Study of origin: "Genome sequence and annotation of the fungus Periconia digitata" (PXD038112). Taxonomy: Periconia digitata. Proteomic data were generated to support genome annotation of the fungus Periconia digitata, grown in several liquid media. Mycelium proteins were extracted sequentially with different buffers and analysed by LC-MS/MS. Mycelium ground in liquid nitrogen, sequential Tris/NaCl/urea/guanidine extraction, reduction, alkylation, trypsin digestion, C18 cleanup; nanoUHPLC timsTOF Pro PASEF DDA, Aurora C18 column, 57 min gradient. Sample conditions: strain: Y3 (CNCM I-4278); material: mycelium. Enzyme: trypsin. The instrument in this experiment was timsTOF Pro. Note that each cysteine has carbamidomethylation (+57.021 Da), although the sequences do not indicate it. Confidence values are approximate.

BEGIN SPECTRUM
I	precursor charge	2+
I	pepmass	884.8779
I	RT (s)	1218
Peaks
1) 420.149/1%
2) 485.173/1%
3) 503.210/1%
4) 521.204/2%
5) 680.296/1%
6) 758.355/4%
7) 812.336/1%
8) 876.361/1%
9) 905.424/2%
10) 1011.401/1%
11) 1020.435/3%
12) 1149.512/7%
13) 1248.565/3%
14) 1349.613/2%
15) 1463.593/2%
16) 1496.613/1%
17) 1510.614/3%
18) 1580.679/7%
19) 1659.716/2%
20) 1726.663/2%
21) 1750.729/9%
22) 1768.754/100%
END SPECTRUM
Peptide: STACTVEDFCNSIHK
Match confidence: 90%
Other possibilities: none found
Mods: only the fixed ones; Formula: C72H113N21O27S2; Monoisotopic mass: 1767.7556 Da; Intensity explained: 83%; Protein: OBG-type G domain-containing protein (PDIGIT_LOCUS6088, A0A9W4UB50); Residues: 360-374; Precursor neutral mass: 1767.741 Da; Stretches of unproven order: S1-T2, A3-C4, E7-D8, C10-K15
Peak labels:
758.355: y6
905.424: y7
1149.512: y9
1248.565: y10
1349.613: y11
1580.679: y13
420.149: b4
521.204: b5
1011.401: b9
876.361: p-NH3^2
1768.754: p